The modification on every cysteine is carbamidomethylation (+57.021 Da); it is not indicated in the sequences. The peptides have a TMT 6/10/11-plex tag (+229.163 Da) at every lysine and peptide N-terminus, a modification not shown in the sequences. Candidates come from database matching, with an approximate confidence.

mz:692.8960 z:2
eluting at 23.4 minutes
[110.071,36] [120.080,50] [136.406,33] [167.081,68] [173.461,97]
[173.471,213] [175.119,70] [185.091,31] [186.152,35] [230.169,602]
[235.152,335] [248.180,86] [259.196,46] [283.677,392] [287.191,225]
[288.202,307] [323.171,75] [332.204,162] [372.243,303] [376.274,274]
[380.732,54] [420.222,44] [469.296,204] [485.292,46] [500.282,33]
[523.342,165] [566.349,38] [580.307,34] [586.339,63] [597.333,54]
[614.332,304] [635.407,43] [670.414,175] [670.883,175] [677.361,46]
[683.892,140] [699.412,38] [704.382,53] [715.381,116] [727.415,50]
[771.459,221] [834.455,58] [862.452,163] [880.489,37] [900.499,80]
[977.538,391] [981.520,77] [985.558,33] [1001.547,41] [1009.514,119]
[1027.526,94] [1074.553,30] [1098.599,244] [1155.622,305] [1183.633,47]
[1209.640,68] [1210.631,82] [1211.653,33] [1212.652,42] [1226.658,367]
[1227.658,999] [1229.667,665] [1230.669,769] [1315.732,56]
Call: GPTETFFK [99%]
PTMs: only the fixed ones
Elemental formula: C60[13C]8H103N11[15N]2O17
Error: -2.1 ppm
Explained intensity: 31%
Cleavages seen: 7 of 7
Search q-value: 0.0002
Protein match: UDP-N-acetylglucosamine diphosphorylase (CTHT_0058610, G0SCW5)
Location: 180-187
Taxon: Chaetomium thermophilum
Observed mass: 1383.777 Da
Peak annotations:
[110.071,36][?] [120.080,50][Imm-F] [136.406,33][?] [167.081,68][?] [173.461,97][?]
[173.471,213][?] [175.119,70][?] [185.091,31][?] [186.152,35][?] [230.169,602][intact tag]
[235.152,335][?] [248.180,86][?] [259.196,46][a1] [283.677,392][?] [287.191,225][b1]
[288.202,307][?] [323.171,75][?] [332.204,162][?] [372.243,303][?] [376.274,274][y1]
[380.732,54][?] [420.222,44][?] [469.296,204][?] [485.292,46][b3] [500.282,33][?]
[523.342,165][y2] [566.349,38][?] [580.307,34][?] [586.339,63][a4] [597.333,54][?]
[614.332,304][b4] [635.407,43][?] [670.414,175][y3] [670.883,175][?] [677.361,46][?]
[683.892,140][p-H2O++] [699.412,38][?] [704.382,53][?] [715.381,116][b5] [727.415,50][?]
[771.459,221][y4] [834.455,58][a6] [862.452,163][b6] [880.489,37][?] [900.499,80][y5]
[977.538,391][?] [981.520,77][a7] [985.558,33][?] [1001.547,41][y6] [1009.514,119][b7]
[1027.526,94][?] [1074.553,30][?] [1098.599,244][y7] [1155.622,305][?] [1183.633,47][?]
[1209.640,68][?] [1210.631,82][?] [1211.653,33][?] [1212.652,42][?] [1226.658,367][?]
[1227.658,999][?] [1229.667,665][?] [1230.669,769][?] [1315.732,56][?]

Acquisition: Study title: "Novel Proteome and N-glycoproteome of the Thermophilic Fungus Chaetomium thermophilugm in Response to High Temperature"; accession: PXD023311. The sample was sourced from Thermochaetoides thermophila. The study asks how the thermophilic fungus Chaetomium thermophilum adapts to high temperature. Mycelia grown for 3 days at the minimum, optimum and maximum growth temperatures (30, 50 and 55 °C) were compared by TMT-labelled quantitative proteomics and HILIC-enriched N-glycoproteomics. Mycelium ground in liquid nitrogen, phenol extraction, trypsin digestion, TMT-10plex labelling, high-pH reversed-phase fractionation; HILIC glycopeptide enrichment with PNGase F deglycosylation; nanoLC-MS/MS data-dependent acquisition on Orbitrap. Protein cleavage by trypsin. Instrument: Q Exactive Plus; fragmentation: HCD.